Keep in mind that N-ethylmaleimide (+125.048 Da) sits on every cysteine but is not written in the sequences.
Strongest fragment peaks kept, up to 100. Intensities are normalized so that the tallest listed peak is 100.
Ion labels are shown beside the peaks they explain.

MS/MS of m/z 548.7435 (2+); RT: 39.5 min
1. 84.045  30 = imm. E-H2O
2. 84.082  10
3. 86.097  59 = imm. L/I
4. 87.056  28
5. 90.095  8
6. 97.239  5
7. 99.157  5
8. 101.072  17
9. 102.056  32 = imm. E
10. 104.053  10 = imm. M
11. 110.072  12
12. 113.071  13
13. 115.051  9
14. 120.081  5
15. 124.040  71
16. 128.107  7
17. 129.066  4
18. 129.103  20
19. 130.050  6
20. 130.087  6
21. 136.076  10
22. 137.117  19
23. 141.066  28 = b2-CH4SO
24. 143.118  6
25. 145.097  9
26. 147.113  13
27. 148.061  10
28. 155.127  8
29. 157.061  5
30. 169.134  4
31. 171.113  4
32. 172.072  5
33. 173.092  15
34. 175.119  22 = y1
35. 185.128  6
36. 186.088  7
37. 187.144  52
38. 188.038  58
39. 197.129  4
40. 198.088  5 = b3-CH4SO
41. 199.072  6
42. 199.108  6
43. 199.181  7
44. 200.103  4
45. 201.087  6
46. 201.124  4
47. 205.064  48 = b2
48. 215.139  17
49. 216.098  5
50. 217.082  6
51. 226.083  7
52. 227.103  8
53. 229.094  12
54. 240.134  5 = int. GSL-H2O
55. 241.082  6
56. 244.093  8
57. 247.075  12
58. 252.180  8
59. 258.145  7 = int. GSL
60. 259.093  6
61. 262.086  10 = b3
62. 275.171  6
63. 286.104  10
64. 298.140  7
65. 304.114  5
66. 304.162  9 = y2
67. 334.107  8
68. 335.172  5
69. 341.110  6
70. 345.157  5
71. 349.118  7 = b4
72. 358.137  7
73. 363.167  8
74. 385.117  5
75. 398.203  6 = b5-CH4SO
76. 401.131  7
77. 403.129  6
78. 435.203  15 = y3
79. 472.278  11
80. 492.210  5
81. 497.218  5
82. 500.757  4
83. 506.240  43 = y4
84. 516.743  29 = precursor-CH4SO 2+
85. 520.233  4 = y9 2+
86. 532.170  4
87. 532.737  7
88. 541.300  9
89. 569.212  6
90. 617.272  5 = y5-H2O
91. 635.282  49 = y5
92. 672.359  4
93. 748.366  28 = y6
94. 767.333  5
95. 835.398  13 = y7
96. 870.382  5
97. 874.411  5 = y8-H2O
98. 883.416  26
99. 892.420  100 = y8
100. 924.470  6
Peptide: GM(+15.99)GSLEAMER, confident
Modified residues: oxidation on M2 | Molecular formula: C42H73N13O17S2 | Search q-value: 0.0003

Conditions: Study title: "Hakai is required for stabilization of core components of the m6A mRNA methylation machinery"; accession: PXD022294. Sampled organism(s): Drosophila melanogaster. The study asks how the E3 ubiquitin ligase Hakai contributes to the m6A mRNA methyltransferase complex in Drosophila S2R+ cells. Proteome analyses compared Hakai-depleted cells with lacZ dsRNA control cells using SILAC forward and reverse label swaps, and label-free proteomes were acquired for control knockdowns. Sample details: strain: S2R+; material: cells; silac mix: Hakai knockdown (heavy) vs lacZ control knockdown (light), forward. Proteins were subjected to digestion with trypsin. Note that the data were acquired on Q Exactive Plus with HCD fragmentation.